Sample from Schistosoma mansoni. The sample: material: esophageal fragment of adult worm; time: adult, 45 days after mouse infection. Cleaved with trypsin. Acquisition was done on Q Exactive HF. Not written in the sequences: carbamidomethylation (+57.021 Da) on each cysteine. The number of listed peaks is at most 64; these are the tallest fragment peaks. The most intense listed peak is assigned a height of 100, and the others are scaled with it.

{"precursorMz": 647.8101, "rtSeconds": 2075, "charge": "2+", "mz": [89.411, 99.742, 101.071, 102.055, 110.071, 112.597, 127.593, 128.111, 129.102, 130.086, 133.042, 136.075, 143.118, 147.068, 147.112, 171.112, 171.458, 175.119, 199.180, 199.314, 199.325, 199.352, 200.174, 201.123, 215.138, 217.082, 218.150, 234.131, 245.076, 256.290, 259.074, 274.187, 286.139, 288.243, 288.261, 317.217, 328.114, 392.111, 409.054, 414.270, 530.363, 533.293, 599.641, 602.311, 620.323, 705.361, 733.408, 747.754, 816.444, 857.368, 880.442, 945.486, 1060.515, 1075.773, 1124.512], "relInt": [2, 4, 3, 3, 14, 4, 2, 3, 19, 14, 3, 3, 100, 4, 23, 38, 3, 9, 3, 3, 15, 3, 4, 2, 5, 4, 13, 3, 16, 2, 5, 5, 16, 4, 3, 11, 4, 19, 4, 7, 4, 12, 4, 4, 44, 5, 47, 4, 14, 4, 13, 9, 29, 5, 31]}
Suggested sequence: AVDEM[Oxidation]LSSEVAK
Reliability: almost certain, 99%
Chemical formula: C53H91N13O22S
Theoretical neutral mass: 1293.6122 Da
Error: -5.1 ppm
Share of listed intensity explained: 76%
Bond coverage: 9 of 11
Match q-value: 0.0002
Source protein: Eh domain containing/past-1-related (A0A3Q0KGY0)
Protein positions: 379-390
Protein's organism: Schistosoma mansoni
Observed mass: 1293.606 Da
Order not fixed by the main ion series: A1-V2, S8-E9
Explained peaks: 102.06: Imm-E; 129.10: y1-H2O; 130.09: y1-NH3; 143.12: a2; 147.11: y1; 171.11: b2; 201.12: y2-NH3; 217.08: internal-SE; 218.15: y2; 245.08: internal-DE; 286.14: b3; 317.22: y3; 392.11: internal-DEM[Oxidation]; 533.29: y5; 602.31: y6-H2O; 620.32: y6; 733.41: y7; 816.44: y8-CH4SO; 880.44: y8; 945.49: y9-CH4SO; 1060.52: y10-CH4SO; 1124.51: y10